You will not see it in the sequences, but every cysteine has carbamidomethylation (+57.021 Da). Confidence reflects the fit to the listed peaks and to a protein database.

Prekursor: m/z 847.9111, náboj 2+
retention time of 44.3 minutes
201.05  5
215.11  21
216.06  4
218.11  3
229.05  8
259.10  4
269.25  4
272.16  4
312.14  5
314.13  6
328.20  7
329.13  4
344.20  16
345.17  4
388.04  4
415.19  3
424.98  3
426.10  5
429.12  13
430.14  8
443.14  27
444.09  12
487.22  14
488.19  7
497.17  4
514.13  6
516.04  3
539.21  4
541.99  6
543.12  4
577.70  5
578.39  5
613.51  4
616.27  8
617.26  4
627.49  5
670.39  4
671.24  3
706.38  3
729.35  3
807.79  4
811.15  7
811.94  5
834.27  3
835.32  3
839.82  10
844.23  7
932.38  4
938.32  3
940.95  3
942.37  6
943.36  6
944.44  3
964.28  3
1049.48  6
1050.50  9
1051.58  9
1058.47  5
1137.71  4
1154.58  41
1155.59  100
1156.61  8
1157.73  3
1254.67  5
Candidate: RDGNPWLTFMGCLK
Est. probability: 0.80
Identified fragments:
201.05  5 ?
215.11  21 ?
216.06  4 ?
218.11  3 ?
229.05  8 ?
259.10  4 ?
269.25  4 ?
272.16  4 b2
312.14  5 b3-NH3
314.13  6 ?
328.20  7 ?
329.13  4 ?
344.20  16 ?
345.17  4 ?
388.04  4 ?
415.19  3 a4
424.98  3 ?
426.10  5 b4-NH3
429.12  13 y7++
430.14  8 ?
443.14  27 b4
444.09  12 ?
487.22  14 ?
488.19  7 ?
497.17  4 ?
514.13  6 ?
516.04  3 ?
539.21  4 ?
541.99  6 ?
543.12  4 ?
577.70  5 ?
578.39  5 y9++
613.51  4 ?
616.27  8 ?
617.26  4 ?
627.49  5 ?
670.39  4 ?
671.24  3 ?
706.38  3 ?
729.35  3 ?
807.79  4 ?
811.15  7 ?
811.94  5 ?
834.27  3 ?
835.32  3 ?
839.82  10 ?
844.23  7 ?
932.38  4 ?
938.32  3 ?
940.95  3 ?
942.37  6 ?
943.36  6 ?
944.44  3 ?
964.28  3 ?
1049.48  6 ?
1050.50  9 ?
1051.58  9 ?
1058.47  5 ?
1137.71  4 y9-H2O
1154.58  41 ?
1155.59  100 y9
1156.61  8 y9 isotope
1157.73  3 ?
1254.67  5 ?

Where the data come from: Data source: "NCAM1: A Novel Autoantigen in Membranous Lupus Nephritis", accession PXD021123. organism=Homo sapiens. Digestion enzyme: trypsin. Instrument: Orbitrap Fusion Lumos (fragmentation by HCD). Expect fragment mass errors of up to 0.5 m/z.